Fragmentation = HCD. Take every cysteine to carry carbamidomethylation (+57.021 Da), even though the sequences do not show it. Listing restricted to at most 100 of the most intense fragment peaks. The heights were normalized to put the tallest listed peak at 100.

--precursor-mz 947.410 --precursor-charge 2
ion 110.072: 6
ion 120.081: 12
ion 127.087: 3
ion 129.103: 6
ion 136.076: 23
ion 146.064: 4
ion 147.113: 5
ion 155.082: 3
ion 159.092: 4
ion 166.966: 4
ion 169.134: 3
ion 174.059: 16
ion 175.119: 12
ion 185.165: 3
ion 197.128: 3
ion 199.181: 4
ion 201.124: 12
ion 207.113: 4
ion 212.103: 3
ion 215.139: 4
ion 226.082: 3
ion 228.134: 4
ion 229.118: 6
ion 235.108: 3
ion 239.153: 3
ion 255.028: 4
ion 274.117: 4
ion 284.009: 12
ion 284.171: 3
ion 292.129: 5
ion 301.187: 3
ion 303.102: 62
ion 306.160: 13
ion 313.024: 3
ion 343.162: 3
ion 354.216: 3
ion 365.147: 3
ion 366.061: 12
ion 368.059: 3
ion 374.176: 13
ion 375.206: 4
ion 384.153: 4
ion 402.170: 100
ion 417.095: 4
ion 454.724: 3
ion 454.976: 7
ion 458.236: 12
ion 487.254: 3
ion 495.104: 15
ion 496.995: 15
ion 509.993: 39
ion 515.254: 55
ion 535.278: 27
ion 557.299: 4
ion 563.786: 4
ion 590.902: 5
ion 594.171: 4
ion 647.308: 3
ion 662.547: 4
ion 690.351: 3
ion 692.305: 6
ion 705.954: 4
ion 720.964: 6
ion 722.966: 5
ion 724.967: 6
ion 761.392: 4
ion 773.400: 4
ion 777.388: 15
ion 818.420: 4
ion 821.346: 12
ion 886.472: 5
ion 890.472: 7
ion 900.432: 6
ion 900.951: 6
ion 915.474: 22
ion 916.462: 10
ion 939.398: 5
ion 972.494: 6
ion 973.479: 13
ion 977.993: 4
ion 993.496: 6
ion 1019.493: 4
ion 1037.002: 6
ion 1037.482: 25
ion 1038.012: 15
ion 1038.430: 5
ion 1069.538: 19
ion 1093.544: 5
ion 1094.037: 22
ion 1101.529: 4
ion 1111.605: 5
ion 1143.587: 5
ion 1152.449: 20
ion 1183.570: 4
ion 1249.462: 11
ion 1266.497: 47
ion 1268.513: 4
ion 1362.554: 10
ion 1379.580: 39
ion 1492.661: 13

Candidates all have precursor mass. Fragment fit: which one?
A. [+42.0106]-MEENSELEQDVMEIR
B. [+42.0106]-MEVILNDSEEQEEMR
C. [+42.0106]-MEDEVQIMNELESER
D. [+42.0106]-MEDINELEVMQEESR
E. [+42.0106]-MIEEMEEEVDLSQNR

B: [+42.0106]-MEVILNDSEEQEEMR. b and y ions that find a matching peak: 4 for A, 12 for B, 3 for C, 3 for D and 2 for E.

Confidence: 0.90
What each peak is: 175.119 = y(1); 306.160 = y(2); 692.305 = y(5); 821.346 = y(6); 1152.449 = y(9); 1266.497 = y(10); 1379.580 = y(11); 1492.661 = y(12); 174.059 = b(1); 303.102 = b(2); 402.170 = b(3); 515.254 = b(4); 1249.462 = y(10)-NH3; 1362.554 = y(11)-NH3; 146.064 = a(1); 374.176 = a(3); 201.124 = int. EV-CO; 228.134 = int. LN; 229.118 = int. EV; 343.162 = int. LND